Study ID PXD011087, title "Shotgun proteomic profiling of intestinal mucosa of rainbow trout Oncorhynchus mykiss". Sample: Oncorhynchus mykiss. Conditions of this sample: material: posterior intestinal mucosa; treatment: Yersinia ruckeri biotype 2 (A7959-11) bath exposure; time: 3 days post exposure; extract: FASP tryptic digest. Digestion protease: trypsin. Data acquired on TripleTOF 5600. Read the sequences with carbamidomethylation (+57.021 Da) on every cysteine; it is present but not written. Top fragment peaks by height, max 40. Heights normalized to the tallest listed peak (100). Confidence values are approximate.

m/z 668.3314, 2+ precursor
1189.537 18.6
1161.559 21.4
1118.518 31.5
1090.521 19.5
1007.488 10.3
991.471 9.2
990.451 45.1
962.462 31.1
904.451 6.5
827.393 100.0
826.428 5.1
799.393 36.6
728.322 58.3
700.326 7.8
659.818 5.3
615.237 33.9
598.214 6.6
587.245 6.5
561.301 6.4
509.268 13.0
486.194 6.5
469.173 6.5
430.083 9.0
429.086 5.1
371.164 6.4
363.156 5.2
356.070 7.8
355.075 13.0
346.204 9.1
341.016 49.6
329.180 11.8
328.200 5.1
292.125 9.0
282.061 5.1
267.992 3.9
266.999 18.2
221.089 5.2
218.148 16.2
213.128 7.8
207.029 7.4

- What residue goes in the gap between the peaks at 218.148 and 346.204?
  Here the gap is 128.056, a match for glutamine (Q) with its residue mass of 128.059.

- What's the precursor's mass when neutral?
  First m/z − 1.00728, then × 2: 1334.648 Da.

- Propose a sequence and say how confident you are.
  {"(ac)-GDRDELVYQAK": "near certain, 99%"}

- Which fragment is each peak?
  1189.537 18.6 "b10"
1161.559 21.4 "a10"
1118.518 31.5 "b9"
1090.521 19.5 "a9"
1007.488 10.3 "n/a"
991.471 9.2 "n/a"
990.451 45.1 "b8"
962.462 31.1 "a8"
904.451 6.5 "n/a"
827.393 100.0 "b7"
826.428 5.1 "n/a"
799.393 36.6 "a7"
728.322 58.3 "b6"
700.326 7.8 "a6"
659.818 5.3 "p-NH3++"
615.237 33.9 "b5"
598.214 6.6 "b5-NH3"
587.245 6.5 "a5"
561.301 6.4 "y9++"
509.268 13.0 "y4"
486.194 6.5 "b4"
469.173 6.5 "b4-NH3"
430.083 9.0 "n/a"
429.086 5.1 "n/a"
371.164 6.4 "b3"
363.156 5.2 "n/a"
356.070 7.8 "n/a"
355.075 13.0 "n/a"
346.204 9.1 "y3"
341.016 49.6 "n/a"
329.180 11.8 "y3-NH3"
328.200 5.1 "y3-H2O"
292.125 9.0 "n/a"
282.061 5.1 "n/a"
267.992 3.9 "n/a"
266.999 18.2 "n/a"
221.089 5.2 "n/a"
218.148 16.2 "y2"
213.128 7.8 "n/a"
207.029 7.4 "n/a"

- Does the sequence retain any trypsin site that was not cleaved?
  Total missed: 1 (after R3).

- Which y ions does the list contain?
  y2, y3, y4 and y9.

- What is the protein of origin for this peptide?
  14-3-3 protein epsilon (Q6UFZ5), residues 2 to 12 (other genes whose proteins hold it: 3).

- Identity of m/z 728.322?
  m/z 728.322: b6, the first 6 residues (GDRDEL), charge 1+.